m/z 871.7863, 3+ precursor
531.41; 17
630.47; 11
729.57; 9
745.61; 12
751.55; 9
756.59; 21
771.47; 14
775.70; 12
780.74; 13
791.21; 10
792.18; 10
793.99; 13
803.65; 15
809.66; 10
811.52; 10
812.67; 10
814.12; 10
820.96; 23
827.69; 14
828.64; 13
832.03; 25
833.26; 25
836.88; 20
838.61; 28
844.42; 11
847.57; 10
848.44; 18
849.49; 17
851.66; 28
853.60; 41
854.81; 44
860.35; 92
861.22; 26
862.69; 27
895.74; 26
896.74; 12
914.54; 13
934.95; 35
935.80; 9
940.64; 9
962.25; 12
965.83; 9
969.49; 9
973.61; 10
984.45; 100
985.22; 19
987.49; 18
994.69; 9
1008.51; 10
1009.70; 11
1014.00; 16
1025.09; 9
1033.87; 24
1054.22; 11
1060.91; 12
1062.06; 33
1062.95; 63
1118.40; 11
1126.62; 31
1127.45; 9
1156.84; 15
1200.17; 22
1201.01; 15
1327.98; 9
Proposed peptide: QSFQGVVDVLAAELFNPNATHTVR, probability 0.90
Monoisotopic mass: 2612.3347 Da
Precursor error: +0.9 ppm
Share of listed intensity explained: 27%
Backbone bonds with an ion: 9 of 23
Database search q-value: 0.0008
Neutral mass: 2612.337 Da
Fragment matches: 729.57 b14 2+, 827.69 y15 2+, 844.42 b8-NH3, 860.35 b16 2+, 934.95 y17 2+, 965.83 b18 2+, 984.45 y18 2+, 1009.70 y9, 1033.87 y19 2+, 1062.06 y20 2+

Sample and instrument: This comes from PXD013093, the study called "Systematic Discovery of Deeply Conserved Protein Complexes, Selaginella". Taxonomy: Selaginella moellendorffii. Protease used: trypsin. Acquisition instrument: Orbitrap Fusion Lumos. Expect fragment mass errors of up to 0.5 m/z.